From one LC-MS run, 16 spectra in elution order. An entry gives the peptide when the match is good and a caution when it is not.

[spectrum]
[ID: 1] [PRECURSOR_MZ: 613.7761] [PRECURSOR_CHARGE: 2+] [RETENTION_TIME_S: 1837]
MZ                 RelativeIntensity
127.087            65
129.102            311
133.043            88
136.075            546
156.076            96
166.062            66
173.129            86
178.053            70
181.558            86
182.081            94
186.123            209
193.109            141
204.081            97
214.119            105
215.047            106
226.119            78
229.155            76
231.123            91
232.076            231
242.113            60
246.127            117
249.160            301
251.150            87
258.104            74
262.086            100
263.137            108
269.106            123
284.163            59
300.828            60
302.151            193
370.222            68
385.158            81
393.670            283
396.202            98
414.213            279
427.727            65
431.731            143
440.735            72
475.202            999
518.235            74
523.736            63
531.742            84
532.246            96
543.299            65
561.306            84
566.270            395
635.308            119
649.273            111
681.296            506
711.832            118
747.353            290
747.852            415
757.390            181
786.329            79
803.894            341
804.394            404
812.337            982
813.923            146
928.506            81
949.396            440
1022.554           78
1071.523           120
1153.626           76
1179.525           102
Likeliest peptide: YLHMDGRGNY as its M+1 isotope
Posterior probability: 0.99
Other contenders: none
Bond coverage: 6 of 9; Protein's organism: Homo sapiens
Identified fragments: 475.202 = y8++ | 812.337 = y7 | 136.075 = Y immonium | 681.296 = y6 | 949.396 = y8 | 566.270 = y5 | 249.160 = a2 | 414.213 = b3 | 269.106 = HM internal | 396.202 = b3-H2O | 532.246 = y9++ 13C | 182.081 = y1 | 251.150 = LH internal | 531.742 = y9++

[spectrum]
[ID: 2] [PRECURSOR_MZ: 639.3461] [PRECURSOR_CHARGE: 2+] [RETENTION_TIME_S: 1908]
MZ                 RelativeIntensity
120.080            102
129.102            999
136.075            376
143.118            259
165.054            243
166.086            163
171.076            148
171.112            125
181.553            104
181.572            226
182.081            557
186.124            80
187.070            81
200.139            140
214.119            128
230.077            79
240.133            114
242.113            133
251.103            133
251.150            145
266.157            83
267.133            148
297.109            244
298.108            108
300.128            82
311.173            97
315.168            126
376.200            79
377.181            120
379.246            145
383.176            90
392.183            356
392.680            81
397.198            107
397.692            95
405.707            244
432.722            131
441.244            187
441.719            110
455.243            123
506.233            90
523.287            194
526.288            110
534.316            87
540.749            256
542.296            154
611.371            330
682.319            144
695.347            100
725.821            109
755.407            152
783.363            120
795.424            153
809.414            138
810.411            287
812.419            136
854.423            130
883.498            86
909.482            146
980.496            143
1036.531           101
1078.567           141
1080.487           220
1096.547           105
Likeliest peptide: AKDNINVKQTF
Posterior probability: 0.90
Other contenders: none
Error: +0.1 ppm; Bond coverage: 7 of 10
Identified fragments: 523.287 = y4 | 166.086 = y1 | 542.296 = b5 | 755.407 = b7 | 267.133 = y2 | 1078.567 = y9 | 200.139 = b2 | 315.168 = b3 | 377.181 = y3-H2O | 120.080 = F immonium | 883.498 = b8

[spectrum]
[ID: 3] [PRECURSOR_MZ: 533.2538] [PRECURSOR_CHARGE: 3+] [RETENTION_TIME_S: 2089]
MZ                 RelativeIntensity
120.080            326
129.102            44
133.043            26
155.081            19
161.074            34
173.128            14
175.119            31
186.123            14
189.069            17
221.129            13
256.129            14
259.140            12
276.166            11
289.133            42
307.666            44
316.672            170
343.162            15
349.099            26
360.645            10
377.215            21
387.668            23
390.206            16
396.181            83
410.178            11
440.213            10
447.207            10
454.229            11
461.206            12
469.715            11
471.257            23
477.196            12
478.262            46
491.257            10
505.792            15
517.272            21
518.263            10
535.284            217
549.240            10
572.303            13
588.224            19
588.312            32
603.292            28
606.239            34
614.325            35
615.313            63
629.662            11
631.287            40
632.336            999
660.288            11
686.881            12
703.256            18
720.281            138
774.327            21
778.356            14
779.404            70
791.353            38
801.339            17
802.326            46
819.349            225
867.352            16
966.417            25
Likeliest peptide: GMC(cam)KENVFPGTTTR
Posterior probability: 0.99
Other contenders: none
Error: +0.5 ppm; Bond coverage: 12 of 13; Protein's organism: Homo sapiens
Identified fragments: 632.336 = y6 | 120.080 = F immonium | 819.349 = b7 | 535.284 = y5 | 316.672 = y6++ | 720.281 = b6 | 779.404 = y7 | 615.313 = y6-NH3 | 802.326 = b7-NH3 | 478.262 = y4 | 307.666 = y6-H2O++ | 289.133 = C(cam)K internal | 791.353 = a7 | 614.325 = y6-H2O | 161.074 = a2 | 606.239 = b5 | 175.119 = y1 | 133.043 = C(cam) immonium | 349.099 = b3 | 966.417 = b8 | 471.257 = KENV internal | 377.215 = y3 | 517.272 = y5-H2O | 588.224 = b5-H2O | 155.081 = PG internal | 703.256 = b6-NH3 | 189.069 = b2 | 801.339 = b7-H2O | 390.206 = y7++ | 343.162 = ENV internal | 256.129 = PGT internal | 259.140 = y2-NH3 | 477.196 = b4 | 410.178 = b7++ | 276.166 = y2 | 360.645 = b6++

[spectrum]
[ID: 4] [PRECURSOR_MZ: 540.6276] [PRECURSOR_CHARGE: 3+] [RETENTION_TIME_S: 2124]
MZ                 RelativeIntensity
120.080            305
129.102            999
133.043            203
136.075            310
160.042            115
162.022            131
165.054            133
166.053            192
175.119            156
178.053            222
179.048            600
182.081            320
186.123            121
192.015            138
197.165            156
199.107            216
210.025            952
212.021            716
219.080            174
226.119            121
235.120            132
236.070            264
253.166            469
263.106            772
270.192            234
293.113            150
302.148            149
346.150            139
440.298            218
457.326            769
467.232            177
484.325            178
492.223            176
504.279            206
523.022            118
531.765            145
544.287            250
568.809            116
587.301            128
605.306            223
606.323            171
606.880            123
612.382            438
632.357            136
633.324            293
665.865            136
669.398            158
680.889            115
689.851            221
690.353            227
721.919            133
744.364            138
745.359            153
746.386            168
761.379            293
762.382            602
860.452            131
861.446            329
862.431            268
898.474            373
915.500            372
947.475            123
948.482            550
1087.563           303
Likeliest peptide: KISGFPKNRVIGSGC(cam)
Posterior probability: 0.85
Other contenders: none
Error: -0.2 ppm; Bond coverage: 6 of 14
Identified fragments: 179.048 = y1 | 120.080 = F immonium | 1087.563 = y10 | 862.431 = y8 | 236.070 = y2 | 544.287 = y10++ | 690.353 = y13++ 13C | 689.851 = y13++ | 133.043 = C(cam) immonium | 746.386 = y14++

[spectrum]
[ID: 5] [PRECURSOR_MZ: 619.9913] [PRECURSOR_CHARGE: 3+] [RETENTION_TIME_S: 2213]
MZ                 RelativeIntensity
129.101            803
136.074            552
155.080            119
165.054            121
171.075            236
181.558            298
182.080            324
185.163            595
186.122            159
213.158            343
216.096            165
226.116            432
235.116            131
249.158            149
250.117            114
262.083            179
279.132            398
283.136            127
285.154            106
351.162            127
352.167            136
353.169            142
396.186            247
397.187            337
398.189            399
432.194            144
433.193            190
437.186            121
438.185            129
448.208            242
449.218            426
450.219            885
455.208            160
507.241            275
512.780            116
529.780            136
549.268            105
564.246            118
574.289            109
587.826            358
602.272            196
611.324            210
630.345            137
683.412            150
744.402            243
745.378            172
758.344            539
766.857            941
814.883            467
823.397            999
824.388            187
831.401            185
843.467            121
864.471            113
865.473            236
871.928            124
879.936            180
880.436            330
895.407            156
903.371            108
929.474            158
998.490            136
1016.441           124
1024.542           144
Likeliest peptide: VLIGGC(cam)RNKDDELRVN
Posterior probability: 0.90
Other contenders: none
Error: -0.3 ppm; Bond coverage: 5 of 15; Protein's organism: Homo sapiens
Identified fragments: 823.397 = y14++ | 766.857 = y13++ | 185.163 = a2 | 758.344 = y13-NH3++ | 814.883 = y14-NH3++ | 213.158 = b2 | 880.436 = y15++ 13C | 879.936 = y15++ | 745.378 = y6 | 929.474 = p++ | 630.345 = y5 | 549.268 = y14+++

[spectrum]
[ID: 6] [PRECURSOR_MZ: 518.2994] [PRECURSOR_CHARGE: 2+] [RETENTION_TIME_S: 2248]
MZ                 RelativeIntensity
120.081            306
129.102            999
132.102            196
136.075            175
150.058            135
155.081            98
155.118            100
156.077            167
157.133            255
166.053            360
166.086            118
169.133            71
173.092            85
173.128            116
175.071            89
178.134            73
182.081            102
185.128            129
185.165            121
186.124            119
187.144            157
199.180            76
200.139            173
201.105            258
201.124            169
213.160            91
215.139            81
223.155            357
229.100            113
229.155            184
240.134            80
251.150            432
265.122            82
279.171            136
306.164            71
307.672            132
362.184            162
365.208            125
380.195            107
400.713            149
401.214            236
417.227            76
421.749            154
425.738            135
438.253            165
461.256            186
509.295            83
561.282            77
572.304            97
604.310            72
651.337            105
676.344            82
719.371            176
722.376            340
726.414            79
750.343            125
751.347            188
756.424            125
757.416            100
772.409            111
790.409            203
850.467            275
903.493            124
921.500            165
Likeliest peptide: LAKAKEDFL as its M+1 isotope
Posterior probability: 0.99
Other contenders: none
Bond coverage: 6 of 8
Identified fragments: 722.376 = y6 | 120.081 = F immonium | 850.467 = y7 | 157.133 = a2 | 132.102 = y1 | 461.256 = y8++ | 921.500 = y8 | 279.171 = y2 | 425.738 = y7++ | 185.128 = b2 | 756.424 = b7 | 903.493 = b8 | 651.337 = y5 | 417.227 = y7-NH3++

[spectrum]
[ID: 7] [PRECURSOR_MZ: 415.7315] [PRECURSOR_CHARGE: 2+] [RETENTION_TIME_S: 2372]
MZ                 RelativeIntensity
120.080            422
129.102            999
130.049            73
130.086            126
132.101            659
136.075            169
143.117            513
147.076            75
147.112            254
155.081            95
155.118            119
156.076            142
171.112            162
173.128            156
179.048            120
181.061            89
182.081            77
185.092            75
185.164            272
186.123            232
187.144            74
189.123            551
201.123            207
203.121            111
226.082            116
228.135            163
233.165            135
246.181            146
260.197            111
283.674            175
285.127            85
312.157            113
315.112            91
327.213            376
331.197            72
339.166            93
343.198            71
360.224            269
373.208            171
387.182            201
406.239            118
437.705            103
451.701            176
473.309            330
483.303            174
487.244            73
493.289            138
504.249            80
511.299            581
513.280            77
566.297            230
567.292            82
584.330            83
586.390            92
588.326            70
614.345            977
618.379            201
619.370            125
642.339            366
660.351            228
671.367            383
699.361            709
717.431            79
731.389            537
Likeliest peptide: VARPSMGL
Posterior probability: 0.99
Other contenders: none
Error: +0.5 ppm; Bond coverage: 6 of 7; Protein's organism: Homo sapiens
Identified fragments: 614.345 = a6 | 699.361 = b7 | 132.101 = y1 | 511.299 = b5 | 189.123 = y2 | 731.389 = y7 | 143.117 = a2 | 671.367 = a7 | 327.213 = b3 | 642.339 = b6 | 660.351 = y6 | 483.303 = a5 | 171.112 = b2 | 493.289 = b5-H2O | 504.249 = y5

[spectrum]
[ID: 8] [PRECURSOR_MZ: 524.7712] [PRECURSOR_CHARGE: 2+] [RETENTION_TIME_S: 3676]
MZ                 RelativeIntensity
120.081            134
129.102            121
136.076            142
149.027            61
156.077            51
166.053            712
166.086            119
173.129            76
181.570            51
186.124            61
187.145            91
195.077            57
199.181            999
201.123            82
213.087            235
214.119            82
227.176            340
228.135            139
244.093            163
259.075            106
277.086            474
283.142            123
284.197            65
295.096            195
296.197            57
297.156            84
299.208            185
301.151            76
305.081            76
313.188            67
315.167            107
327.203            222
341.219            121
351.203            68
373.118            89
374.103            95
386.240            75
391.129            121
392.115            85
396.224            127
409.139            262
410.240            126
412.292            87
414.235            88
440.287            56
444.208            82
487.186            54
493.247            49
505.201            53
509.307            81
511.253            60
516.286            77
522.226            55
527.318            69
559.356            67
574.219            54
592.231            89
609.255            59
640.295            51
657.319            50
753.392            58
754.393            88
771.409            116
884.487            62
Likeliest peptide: ILGGVSLNEM(ox)
Posterior probability: 0.99
Other contenders: none
Error: +0.8 ppm; Bond coverage: 8 of 9; Protein's organism: Homo sapiens
Identified fragments: 199.181 = a2 | 166.053 = y1 | 277.086 = y2-H2O | 227.176 = b2 | 409.139 = y3 | 327.203 = LGGV internal | 295.096 = y2 | 244.093 = NE internal | 228.135 = LN internal | 341.219 = b4 | 391.129 = y3-H2O | 315.167 = SLN internal | 592.231 = y5-NH3 | 414.235 = VSLN internal | 412.292 = a5 | 392.115 = y3-NH3 | 297.156 = SLN-H2O internal | 201.123 = SL internal | 214.119 = GGV internal | 444.208 = SLNE internal | 509.307 = b6-H2O | 301.151 = GGVS internal | 173.129 = SL-CO internal | 527.318 = b6 | 284.197 = b3 | 609.255 = y5 | 440.287 = b5 | 522.226 = y4 | 505.201 = y4-NH3

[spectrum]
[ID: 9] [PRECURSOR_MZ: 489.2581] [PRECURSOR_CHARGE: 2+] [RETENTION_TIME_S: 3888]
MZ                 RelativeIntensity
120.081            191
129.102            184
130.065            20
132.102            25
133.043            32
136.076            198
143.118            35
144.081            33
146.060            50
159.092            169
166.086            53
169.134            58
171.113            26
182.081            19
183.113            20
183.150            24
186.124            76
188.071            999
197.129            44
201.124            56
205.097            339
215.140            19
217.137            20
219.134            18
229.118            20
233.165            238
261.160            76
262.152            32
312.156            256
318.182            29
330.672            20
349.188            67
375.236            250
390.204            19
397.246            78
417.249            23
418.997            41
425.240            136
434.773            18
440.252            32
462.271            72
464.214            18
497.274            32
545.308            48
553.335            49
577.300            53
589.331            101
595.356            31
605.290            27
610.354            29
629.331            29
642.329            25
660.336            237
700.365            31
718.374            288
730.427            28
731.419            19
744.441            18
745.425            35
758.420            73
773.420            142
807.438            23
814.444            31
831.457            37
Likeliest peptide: YGKPVDIW
Posterior probability: 0.50
Other contenders: YGKPVDLW 0.50
Identified fragments (top candidate): 205.097 = y1 | 312.156 = PVD internal | 660.336 = b6 | 136.076 = Y immonium | 159.092 = W immonium | 773.420 = b7 | 425.240 = PVDI internal | 349.188 = b3 | 545.308 = b5 | 745.425 = a7 | 440.252 = KPVD internal | 814.444 = y7 | 318.182 = y2 | 629.331 = y5 | 642.329 = b6-H2O | 330.672 = b6++

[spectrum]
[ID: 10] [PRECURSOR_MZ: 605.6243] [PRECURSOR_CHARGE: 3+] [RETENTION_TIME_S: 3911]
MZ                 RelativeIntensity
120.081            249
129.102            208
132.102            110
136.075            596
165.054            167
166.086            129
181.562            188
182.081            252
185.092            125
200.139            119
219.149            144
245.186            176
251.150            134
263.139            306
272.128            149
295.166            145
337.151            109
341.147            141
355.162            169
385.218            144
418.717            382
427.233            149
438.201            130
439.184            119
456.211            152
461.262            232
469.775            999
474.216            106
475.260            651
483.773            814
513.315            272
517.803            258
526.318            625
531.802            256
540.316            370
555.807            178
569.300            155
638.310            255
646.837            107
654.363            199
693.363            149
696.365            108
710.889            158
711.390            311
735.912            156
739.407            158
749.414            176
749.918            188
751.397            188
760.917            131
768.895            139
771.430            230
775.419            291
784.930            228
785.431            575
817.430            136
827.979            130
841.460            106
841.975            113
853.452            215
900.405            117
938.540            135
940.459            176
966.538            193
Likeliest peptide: IHIC(cam)NIYGEGDTHTAL as its M+1 isotope
Posterior probability: 0.70
Other contenders: none
Identified fragments: 136.075 = Y immonium | 638.310 = b5 | 751.397 = b6 | 251.150 = b2 | 900.405 = y9 | 132.102 = y1

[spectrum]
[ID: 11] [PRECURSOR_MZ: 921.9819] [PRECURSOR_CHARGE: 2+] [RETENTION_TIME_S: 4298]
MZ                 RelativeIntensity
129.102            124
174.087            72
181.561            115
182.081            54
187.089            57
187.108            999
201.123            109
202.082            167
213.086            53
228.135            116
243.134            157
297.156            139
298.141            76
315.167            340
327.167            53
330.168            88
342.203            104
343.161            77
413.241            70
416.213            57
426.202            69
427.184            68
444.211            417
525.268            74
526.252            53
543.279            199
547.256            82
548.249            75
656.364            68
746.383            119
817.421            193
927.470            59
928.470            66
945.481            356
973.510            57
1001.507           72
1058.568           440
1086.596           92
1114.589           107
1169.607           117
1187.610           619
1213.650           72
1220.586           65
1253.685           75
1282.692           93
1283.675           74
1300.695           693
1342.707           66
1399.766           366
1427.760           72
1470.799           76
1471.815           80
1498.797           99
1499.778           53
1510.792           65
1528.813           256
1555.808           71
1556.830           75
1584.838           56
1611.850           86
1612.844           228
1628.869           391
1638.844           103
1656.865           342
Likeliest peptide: NSLEVIEIQARSSAGTPA
Posterior probability: 0.99
Other contenders: none
Error: +0.5 ppm; Bond coverage: 14 of 17; Protein's organism: Homo sapiens
Identified fragments: 187.108 = y2 | 1300.695 = y13 | 1187.610 = y12 | 1058.568 = y11 | 444.211 = b4 | 1628.869 = a16 | 1399.766 = y14 | 945.481 = y10 | 1656.865 = b16 | 315.167 = b3 | 1528.813 = y15 | 543.279 = b5 | 817.421 = y9 | 202.082 = b2 | 243.134 = LE internal | 297.156 = b3-H2O | 746.383 = y8 | 1169.607 = y12-H2O | 201.123 = SL internal | 342.203 = LEV internal | 1638.844 = b16-H2O | 1498.797 = b14 | 1282.692 = y13-H2O | 330.168 = SLE internal | 1470.799 = a14 | 298.141 = b3-NH3 | 1253.685 = b11 | 1283.675 = y13-NH3 | 525.268 = b5-H2O | 174.087 = a2 | 1427.760 = b13 | 1555.808 = b15 | 426.202 = b4-H2O | 656.364 = b6 | 427.184 = b4-NH3 | 928.470 = y10-H2O 13C | 1510.792 = y15-H2O | 927.470 = y10-H2O | 416.213 = y5 | 526.252 = b5-NH3 | 327.167 = y4-H2O

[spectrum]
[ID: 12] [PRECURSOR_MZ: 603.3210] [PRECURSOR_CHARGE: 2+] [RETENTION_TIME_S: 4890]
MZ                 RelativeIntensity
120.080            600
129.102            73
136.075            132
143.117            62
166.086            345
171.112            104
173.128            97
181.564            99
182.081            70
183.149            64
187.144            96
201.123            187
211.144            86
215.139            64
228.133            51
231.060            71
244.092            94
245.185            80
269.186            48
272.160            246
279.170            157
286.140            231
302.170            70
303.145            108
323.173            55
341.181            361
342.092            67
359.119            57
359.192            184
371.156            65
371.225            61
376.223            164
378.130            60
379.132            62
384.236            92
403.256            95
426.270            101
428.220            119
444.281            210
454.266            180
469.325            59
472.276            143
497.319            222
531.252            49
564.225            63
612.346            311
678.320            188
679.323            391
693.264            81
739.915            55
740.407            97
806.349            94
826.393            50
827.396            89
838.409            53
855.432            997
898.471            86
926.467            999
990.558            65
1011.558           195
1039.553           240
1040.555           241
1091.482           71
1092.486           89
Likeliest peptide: RLNIDQDALF as its M+1 isotope
Posterior probability: 0.99
Other contenders: none
Bond coverage: 7 of 9; Protein's organism: Homo sapiens
Identified fragments: 926.467 = b8 | 855.432 = b7 | 120.080 = F immonium | 166.086 = y1 | 612.346 = b5 | 1040.555 = b9 13C | 1039.553 = b9 | 497.319 = b4 | 1011.558 = a9 | 279.170 = y2 | 428.220 = b7++ | 740.407 = b6 | 244.092 = DQ internal | 384.236 = b3 | 898.471 = a8 | 469.325 = a4 | 359.119 = DQD internal | 838.409 = b7-NH3 | 228.133 = LN internal

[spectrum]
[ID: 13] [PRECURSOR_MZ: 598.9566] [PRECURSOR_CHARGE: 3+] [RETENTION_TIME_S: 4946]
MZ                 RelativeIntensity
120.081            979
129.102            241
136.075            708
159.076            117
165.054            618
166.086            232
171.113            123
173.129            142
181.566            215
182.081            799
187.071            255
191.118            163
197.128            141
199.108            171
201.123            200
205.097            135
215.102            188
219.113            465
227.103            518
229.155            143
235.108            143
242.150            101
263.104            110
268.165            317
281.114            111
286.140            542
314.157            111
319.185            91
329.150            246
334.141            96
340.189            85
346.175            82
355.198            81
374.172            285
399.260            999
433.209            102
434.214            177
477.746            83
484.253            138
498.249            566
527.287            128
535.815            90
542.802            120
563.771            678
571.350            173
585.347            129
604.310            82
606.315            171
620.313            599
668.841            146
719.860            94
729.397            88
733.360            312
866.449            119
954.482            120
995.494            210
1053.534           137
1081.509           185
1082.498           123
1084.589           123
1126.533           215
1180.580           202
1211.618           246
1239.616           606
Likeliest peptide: DAVVSTRHEMLPEFY as its M+1 isotope
Posterior probability: 0.99
Other contenders: none
Bond coverage: 10 of 14; Protein's organism: Homo sapiens
Identified fragments: 120.081 = F immonium | 182.081 = y1 | 136.075 = Y immonium | 563.771 = b10++ | 1239.616 = b11 | 620.313 = b11++ | 498.249 = b9++ | 286.140 = b3 | 227.103 = PE internal | 733.360 = b13++ | 374.172 = EML internal | 187.071 = b2 | 1211.618 = a11 | 329.150 = y2 | 1126.533 = b10 | 995.494 = b9 | 199.108 = PE-CO internal | 668.841 = b12++ | 171.113 = AV internal | 866.449 = b8 | 159.076 = a2 | 729.397 = b7 | 340.189 = LPE internal

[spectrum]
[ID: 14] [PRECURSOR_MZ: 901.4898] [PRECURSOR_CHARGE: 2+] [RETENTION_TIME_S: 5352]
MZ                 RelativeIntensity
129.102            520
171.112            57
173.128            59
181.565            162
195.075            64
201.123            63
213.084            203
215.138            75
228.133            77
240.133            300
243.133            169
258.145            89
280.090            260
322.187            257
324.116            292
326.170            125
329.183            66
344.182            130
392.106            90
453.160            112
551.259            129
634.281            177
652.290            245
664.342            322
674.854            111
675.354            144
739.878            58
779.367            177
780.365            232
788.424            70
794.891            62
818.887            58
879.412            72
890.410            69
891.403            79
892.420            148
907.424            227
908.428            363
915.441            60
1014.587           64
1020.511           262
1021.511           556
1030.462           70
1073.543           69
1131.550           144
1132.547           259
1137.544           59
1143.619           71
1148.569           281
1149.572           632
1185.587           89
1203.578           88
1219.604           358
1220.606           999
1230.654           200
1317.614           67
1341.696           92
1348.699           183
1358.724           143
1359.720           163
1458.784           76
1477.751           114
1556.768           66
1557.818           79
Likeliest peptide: IETVQSEIIRDNTGIL as its M+1 isotope
Posterior probability: 0.90
Other contenders: none
Bond coverage: 8 of 15; Protein's organism: Homo sapiens
Identified fragments: 1230.654 = y11 | 243.133 = b2 | 1359.720 = y12 13C | 1358.724 = y12 | 344.182 = b3 | 326.170 = b3-H2O | 1341.696 = y12-NH3 | 215.138 = a2 | 1143.619 = y10 | 788.424 = y7 | 1556.768 = b14 | 1014.587 = y9

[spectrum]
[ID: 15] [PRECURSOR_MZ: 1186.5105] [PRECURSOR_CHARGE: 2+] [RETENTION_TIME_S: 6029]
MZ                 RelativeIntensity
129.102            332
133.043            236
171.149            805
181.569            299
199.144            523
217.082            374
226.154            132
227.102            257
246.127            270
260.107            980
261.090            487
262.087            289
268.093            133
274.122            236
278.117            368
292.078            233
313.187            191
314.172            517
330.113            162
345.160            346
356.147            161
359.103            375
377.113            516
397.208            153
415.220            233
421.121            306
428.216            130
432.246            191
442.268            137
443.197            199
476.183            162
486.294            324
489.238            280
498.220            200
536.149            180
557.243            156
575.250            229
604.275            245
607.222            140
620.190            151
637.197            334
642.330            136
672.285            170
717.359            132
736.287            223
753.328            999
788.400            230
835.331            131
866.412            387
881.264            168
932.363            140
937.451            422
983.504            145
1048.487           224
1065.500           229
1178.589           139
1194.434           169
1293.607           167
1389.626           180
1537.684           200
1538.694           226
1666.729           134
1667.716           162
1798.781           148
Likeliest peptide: VVDTC(cam)MEDEDLQALKESMQM
Posterior probability: 0.99
Other contenders: none
Error: +0.5 ppm; Bond coverage: 13 of 19; Protein's organism: Homo sapiens
Identified fragments: 753.328 = y6 | 260.107 = y2-H2O | 171.149 = a2 | 199.144 = b2 | 314.172 = b3 | 377.113 = DTC(cam) internal | 261.090 = y2-NH3 | 937.451 = y8 | 866.412 = y7 | 359.103 = DTC(cam)-H2O internal | 217.082 = DT internal | 278.117 = y2 | 421.121 = C(cam)ME internal | 262.087 = TC(cam) internal | 133.043 = C(cam) immonium | 292.078 = C(cam)M internal | 415.220 = b4 | 1065.500 = y9 | 575.250 = b5 | 1538.694 = y13 13C | 1048.487 = y9-NH3 | 1537.684 = y13 | 313.187 = LQA internal | 536.149 = C(cam)MED internal | 1194.434 = b10 | 1293.607 = y11 | 476.183 = VDTC(cam) internal | 557.243 = b5-H2O | 397.208 = b4-H2O | 607.222 = y5-H2O | 1178.589 = y10 | 442.268 = ALKE internal | 1666.729 = y14 | 835.331 = b7 | 428.216 = DLQA internal

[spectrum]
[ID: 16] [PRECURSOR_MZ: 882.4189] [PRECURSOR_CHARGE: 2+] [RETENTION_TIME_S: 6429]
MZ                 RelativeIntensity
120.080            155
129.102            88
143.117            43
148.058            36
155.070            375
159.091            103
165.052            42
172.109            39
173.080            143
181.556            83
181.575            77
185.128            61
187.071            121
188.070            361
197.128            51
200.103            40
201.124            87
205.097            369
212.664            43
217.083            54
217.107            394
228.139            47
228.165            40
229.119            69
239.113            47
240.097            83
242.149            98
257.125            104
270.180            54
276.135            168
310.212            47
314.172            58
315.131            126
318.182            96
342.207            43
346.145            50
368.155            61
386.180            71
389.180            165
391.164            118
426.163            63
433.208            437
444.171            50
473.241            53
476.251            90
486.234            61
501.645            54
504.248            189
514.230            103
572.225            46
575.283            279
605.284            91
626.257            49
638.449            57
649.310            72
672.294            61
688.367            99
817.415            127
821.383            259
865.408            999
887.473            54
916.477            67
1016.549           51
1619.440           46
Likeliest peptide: ADFGLAIEVEGEQQAW as its M+1 isotope
Posterior probability: 0.99
Other contenders: none
Bond coverage: 9 of 15; Protein's organism: Homo sapiens
Identified fragments: 433.208 = DFGL internal | 205.097 = y1 | 575.283 = b6 | 504.248 = b5 | 276.135 = y2 | 120.080 = F immonium | 817.415 = b8 | 315.131 = GEQ internal | 187.071 = b2 | 391.164 = b4 | 159.091 = W immonium | 688.367 = b7 | 242.149 = GLA internal | 318.182 = FGL internal | 476.251 = a5 | 386.180 = y3-H2O | 916.477 = b9 | 486.234 = b5-H2O | 314.172 = AIE internal | 444.171 = EGEQ internal

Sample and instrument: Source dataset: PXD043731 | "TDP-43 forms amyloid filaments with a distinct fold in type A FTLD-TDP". Derived from Homo sapiens. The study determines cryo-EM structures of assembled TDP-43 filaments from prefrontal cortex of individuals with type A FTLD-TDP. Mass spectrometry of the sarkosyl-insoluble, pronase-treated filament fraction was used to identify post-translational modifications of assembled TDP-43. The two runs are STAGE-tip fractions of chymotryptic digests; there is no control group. Sarkosyl-insoluble, pronase-treated TDP-43 filaments dissolved in HFIP, reduced, alkylated, chymotrypsin-digested, STAGE-tip fractionated; nanoLC C18 (HSS T3) on Orbitrap Eclipse, DDA HCD MS2. Protease for the digest: chymotrypsin. Instrument used: Orbitrap Eclipse. Fragmentation used: HCD.